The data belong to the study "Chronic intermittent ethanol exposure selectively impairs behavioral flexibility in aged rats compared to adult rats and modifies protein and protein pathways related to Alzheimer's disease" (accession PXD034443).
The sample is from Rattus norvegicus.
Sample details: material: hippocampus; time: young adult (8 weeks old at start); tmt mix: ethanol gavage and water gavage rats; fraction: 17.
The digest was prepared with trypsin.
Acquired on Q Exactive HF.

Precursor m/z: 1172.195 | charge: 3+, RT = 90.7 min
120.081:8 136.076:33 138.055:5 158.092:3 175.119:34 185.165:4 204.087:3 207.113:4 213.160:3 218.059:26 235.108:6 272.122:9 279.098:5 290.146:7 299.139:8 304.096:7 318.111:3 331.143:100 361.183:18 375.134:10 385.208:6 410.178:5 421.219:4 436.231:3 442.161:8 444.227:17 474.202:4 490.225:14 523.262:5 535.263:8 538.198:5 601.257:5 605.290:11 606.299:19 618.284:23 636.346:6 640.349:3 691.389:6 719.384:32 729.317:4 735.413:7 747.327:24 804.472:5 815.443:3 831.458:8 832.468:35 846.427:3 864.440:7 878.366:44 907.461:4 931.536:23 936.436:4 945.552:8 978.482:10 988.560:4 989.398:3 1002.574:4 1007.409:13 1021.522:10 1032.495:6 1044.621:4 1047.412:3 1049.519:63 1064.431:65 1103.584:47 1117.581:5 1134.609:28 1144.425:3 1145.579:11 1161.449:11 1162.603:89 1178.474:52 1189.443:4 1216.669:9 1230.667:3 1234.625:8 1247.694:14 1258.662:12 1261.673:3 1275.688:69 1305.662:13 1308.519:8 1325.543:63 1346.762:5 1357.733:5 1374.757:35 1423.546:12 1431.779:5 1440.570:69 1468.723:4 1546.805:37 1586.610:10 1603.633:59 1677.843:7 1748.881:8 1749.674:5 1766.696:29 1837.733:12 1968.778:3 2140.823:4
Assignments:
175.119: y1 +R
290.146: y2 +D
361.183: y3 +A
490.225: y4 +E
618.284: y5 +Q
747.327: y6 +E
878.366: y7 +M
1007.409: y8 +E
1064.431: y9 +G
1178.474: y10 +N
1325.543: y11 +F
1440.570: y12 +D
1603.633: y13 +Y
1766.696: y14 +Y
1837.733: y15 +A
1968.778: y16 +M
2140.823: y18 +GD
218.059: b2 +C(cam)G
331.143: b3 +L
444.227: b4 +L
640.349: b6 +PV
864.440: b8 +SH
978.482: b9 +N
1049.519: b10 +A
1162.603: b11 +L
1275.688: b12 +L
1374.757: b13 +V
1431.779: b14 +G
1546.805: b15 +D
1677.843: b16 +M
1748.881: b17 +A
158.092: y1-NH3
601.257: y5-NH3
729.317: y6-H2O
989.398: y8-H2O
1047.412: y9-NH3
1161.449: y10-NH3
1308.519: y11-NH3
1423.546: y12-NH3
1586.610: y13-NH3
1749.674: y14-NH3
846.427: b8-H2O
1032.495: b10-NH3
1145.579: b11-NH3
1258.662: b12-NH3
1357.733: b13-NH3
1021.522: a10
1134.609: a11
1247.694: a12
1346.762: a13
185.165: int LV-CO
207.113: int AY-CO
213.160: int LV
235.108: int AY
272.122: int VGD
279.098: int YD
304.096: int GDM
318.111: int DMA
375.134: int GDMA
385.208: int LVGD
410.178: int SHNA
421.219: int PVSH
436.231: int HNAL
442.161: int YYD
535.263: int PVSHN
606.299: int PVSHNA
120.081: immonium F
136.076: immonium Y
Rank 1: C(cam)GLLPVSHNALLVGDMAYYDFNGEMEQEADR
How sure: high, 99%
Other contenders: none close
Modified residues: carbamidomethylation on C1; Elemental formula: C151H228N40O51S3; Matched intensity: 82%; Cleavages seen: 27 of 30; Protein match: Beta-adducin (Add2, Q05764); Order not shown by the fragments: C1-G2, P5-V6, S7-H8